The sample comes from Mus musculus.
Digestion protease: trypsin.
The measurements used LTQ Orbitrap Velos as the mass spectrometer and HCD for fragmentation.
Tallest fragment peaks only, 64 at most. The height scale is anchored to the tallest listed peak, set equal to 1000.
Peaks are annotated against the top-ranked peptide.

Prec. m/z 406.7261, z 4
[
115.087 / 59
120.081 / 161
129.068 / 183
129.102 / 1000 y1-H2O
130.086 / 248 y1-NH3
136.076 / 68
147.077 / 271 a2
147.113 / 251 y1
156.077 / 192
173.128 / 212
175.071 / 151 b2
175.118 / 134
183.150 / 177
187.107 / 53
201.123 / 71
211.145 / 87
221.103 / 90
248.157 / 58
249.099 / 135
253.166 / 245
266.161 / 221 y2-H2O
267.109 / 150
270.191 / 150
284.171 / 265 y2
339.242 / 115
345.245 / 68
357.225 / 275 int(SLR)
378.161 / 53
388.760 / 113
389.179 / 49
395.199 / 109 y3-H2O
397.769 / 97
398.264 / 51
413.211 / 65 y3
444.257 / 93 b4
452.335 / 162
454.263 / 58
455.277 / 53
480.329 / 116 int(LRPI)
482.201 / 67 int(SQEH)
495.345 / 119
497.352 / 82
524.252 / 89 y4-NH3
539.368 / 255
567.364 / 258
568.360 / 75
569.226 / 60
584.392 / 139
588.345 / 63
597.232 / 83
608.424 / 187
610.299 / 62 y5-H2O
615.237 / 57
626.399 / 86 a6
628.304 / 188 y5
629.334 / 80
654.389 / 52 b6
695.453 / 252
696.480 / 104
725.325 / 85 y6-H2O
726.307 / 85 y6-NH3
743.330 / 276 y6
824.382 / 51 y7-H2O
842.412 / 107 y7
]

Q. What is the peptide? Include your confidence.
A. SSLRPIKVDSQEHK
Chance of being right: 99%